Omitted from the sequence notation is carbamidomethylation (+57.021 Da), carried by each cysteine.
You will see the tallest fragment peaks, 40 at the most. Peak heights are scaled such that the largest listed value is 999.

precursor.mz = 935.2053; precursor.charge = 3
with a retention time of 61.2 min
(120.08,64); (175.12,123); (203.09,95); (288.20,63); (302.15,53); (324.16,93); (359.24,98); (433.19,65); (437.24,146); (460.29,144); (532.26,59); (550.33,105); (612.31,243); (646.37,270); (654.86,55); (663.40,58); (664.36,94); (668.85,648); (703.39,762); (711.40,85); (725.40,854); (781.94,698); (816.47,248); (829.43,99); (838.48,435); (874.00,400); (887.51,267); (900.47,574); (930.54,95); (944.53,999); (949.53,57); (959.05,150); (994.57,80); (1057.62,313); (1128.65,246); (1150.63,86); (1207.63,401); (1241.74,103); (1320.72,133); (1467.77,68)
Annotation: y1 (175.12), y2 (288.20), y3 (359.24), y4 (460.29), y5 (646.37), y6 (703.39), y7 (816.47), y8 (887.51), y9 (944.53), y10 (1057.62), y11 (1128.65), y12 (1241.74), b8 (829.43), b9 (900.47), b12^2 (612.31), b13^2 (668.85), b14^2 (725.40), b15^2 (781.94), b16^2 (838.48), b17^2 (874.00), b18^2 (930.54), b19^2 (959.05), b20^2 (994.57), internal PPE (324.16), internal PPEL (437.24), internal PPELLL (663.40)
Interpretation: GLAEHAHLAPPELLLLALGALGWTALR
Certainty: 0.99
Close rivals: none in contention
Formula: C131H211N35O33 | Calculated mass: 2802.5909 Da | Precursor error: +1.1 ppm | Matched intensity: 85% | Backbone bonds with an ion: 17 of 26 | Taxon: Homo sapiens

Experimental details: The sample was obtained from Homo sapiens. Digestion of the proteins employed trypsin. The fragments were produced by HCD.